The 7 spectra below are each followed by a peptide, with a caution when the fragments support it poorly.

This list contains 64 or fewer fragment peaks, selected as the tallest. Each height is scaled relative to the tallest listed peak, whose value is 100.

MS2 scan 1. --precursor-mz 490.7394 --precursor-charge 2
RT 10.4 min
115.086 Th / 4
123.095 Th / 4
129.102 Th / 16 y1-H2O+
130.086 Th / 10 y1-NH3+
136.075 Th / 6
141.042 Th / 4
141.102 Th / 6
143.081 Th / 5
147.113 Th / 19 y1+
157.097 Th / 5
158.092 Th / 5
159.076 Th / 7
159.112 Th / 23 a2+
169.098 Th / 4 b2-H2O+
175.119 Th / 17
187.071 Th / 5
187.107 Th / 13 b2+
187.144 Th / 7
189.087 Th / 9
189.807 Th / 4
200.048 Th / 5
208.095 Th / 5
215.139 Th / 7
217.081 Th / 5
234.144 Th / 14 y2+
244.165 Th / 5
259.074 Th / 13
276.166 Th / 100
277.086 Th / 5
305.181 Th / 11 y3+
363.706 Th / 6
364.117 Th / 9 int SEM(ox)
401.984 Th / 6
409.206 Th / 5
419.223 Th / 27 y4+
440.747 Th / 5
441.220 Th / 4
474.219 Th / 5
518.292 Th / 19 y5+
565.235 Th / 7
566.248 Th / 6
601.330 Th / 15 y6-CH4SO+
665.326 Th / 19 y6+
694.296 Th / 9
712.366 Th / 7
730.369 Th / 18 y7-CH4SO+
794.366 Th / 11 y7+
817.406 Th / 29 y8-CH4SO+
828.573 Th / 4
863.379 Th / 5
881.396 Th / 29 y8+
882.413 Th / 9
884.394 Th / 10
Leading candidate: VSEM(ox)VNASK
How sure: 99%
Modifications: oxidation on M4

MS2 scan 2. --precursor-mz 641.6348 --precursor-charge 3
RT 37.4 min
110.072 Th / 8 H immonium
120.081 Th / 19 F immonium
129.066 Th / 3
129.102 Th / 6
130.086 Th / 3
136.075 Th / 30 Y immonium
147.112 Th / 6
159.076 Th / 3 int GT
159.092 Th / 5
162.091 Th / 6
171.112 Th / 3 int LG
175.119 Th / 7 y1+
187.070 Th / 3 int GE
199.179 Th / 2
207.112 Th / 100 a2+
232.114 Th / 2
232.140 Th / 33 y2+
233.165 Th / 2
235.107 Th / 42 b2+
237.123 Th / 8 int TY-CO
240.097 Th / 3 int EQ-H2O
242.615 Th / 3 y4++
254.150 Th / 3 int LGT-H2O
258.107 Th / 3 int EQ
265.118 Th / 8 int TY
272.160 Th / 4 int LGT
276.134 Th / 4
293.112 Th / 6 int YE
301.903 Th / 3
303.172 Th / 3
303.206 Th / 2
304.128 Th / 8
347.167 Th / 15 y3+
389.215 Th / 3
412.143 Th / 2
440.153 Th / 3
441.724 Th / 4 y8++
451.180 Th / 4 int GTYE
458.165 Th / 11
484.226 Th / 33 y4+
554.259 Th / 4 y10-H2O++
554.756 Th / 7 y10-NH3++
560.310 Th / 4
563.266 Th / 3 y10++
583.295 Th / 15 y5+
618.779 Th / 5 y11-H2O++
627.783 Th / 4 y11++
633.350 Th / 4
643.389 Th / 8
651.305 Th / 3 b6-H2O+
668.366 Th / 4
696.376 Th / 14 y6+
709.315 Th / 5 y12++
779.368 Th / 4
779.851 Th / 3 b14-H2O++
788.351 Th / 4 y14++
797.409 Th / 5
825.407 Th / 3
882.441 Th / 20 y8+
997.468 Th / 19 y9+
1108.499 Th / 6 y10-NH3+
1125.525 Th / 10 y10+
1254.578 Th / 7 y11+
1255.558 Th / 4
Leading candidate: SFLGTYEQDGELVHDGR
How sure: 98%
Modifications: none

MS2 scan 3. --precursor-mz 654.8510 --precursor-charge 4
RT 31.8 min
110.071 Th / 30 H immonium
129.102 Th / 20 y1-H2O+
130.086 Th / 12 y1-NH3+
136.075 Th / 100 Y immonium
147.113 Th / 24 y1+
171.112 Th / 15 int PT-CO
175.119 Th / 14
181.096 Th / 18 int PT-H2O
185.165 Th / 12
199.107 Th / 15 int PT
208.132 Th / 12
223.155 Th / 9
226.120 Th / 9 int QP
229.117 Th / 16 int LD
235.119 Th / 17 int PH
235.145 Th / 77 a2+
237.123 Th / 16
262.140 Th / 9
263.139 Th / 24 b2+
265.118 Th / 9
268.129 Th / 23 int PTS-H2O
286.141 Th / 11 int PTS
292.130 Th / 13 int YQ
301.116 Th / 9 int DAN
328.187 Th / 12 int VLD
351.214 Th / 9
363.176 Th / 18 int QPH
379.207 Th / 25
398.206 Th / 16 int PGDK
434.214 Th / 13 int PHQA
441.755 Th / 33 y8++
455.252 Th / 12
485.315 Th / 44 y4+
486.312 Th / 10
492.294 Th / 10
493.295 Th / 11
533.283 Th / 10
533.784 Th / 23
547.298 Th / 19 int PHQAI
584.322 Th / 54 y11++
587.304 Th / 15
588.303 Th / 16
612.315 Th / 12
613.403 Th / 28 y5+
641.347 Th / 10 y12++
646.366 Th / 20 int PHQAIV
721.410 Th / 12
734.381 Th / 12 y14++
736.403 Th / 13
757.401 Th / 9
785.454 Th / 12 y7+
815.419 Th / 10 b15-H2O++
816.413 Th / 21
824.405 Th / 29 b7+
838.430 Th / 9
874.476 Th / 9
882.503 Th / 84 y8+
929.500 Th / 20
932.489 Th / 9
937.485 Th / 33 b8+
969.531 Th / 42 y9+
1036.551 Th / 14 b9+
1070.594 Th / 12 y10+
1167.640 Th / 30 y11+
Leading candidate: VYQPHQAIVLDANPTSPGDKPQLK
How sure: 99%
Modifications: none

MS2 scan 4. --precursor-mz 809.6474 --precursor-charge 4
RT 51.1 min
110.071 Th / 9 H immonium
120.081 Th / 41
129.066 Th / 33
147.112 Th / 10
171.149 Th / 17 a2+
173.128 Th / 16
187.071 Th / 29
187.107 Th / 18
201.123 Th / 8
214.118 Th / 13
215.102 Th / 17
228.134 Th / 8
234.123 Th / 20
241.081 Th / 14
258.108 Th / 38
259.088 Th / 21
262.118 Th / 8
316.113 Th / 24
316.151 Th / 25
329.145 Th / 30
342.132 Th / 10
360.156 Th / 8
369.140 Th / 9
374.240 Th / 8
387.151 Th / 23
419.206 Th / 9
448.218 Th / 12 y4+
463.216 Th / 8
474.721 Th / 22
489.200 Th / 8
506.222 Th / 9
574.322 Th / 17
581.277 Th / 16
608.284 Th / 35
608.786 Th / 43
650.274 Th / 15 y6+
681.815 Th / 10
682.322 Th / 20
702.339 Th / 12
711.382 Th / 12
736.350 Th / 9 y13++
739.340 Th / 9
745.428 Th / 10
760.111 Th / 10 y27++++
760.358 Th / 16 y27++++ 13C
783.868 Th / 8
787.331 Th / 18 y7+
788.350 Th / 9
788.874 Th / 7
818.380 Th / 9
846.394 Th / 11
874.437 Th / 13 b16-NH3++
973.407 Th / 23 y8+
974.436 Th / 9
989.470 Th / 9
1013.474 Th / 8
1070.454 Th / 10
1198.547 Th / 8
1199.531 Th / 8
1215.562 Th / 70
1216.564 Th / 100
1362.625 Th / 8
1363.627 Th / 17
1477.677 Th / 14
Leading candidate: VVPPGTGIC(cam)HQVNLEYLGQTVWHSDESGR
How sure: 60%

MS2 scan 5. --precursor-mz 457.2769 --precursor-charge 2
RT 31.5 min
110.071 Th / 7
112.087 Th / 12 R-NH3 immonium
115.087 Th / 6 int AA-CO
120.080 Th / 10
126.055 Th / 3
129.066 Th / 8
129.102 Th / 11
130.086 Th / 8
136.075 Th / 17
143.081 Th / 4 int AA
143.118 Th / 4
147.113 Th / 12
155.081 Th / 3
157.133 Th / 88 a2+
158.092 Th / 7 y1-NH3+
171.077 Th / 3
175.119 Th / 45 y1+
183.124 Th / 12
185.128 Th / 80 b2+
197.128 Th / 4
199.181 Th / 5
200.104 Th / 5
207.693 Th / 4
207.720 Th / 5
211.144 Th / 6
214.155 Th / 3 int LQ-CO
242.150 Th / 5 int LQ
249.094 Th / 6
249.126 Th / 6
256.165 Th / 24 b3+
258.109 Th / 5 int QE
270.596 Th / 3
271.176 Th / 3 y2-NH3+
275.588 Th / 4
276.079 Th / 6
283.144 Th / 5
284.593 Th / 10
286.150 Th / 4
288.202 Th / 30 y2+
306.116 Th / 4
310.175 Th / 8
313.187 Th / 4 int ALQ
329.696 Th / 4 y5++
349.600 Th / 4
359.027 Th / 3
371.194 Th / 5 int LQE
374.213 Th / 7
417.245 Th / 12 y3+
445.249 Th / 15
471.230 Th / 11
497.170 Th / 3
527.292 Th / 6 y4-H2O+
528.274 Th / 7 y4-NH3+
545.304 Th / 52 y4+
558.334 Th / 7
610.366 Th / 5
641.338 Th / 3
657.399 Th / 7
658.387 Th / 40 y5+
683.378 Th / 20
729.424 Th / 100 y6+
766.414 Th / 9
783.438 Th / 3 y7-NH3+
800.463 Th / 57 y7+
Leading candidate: LAALQELR
How sure: 98%
Modifications: none

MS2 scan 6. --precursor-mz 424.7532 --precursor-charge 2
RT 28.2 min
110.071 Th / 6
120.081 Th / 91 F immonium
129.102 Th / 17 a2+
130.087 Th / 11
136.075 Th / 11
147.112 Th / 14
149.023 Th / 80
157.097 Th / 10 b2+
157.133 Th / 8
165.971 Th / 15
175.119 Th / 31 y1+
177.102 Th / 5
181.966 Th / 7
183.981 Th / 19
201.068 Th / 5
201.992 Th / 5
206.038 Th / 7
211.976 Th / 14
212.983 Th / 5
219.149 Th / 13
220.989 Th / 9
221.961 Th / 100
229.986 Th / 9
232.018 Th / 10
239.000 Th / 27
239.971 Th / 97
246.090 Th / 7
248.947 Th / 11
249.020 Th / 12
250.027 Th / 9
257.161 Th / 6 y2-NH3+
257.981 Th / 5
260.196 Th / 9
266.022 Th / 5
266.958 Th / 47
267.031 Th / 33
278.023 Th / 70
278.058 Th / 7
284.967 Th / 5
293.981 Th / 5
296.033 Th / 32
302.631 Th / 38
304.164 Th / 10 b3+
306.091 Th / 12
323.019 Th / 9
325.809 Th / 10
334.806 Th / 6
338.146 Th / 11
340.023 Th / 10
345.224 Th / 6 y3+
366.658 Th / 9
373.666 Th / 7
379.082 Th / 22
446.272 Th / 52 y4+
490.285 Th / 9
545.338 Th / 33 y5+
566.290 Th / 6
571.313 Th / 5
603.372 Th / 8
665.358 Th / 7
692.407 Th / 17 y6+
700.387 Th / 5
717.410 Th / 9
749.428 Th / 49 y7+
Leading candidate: VGFVTAVR
How sure: 99%
Modifications: none

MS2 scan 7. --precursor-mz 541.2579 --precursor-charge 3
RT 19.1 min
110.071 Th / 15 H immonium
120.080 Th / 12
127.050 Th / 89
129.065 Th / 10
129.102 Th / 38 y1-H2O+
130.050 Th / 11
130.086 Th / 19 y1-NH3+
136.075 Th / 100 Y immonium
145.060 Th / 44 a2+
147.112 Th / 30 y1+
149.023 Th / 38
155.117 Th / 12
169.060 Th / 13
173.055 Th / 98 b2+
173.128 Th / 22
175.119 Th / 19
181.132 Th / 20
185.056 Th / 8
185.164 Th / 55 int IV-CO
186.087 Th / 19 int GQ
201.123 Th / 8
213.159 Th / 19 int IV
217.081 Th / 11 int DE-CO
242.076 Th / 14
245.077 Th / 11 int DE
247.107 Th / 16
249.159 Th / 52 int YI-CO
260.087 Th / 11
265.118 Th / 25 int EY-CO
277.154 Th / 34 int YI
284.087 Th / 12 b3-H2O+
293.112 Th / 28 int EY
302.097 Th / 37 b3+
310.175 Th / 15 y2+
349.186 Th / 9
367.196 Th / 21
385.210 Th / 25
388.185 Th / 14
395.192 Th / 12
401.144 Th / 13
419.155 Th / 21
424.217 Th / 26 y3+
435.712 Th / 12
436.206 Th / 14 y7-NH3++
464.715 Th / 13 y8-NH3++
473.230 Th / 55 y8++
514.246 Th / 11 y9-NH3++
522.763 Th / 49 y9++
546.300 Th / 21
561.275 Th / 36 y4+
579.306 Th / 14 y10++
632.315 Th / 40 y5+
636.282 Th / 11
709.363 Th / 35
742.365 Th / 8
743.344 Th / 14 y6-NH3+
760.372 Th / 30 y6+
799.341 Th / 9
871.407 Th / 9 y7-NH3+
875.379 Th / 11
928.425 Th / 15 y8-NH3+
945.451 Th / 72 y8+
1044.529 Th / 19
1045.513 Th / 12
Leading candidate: GDEYIVGQQAHNYK
How sure: 50%
Not ruled out: GDEYLVGQQAHNYK 50%

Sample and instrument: Protease: trypsin. Tandem mass spectra were obtained on Q Exactive by means of HCD fragmentation.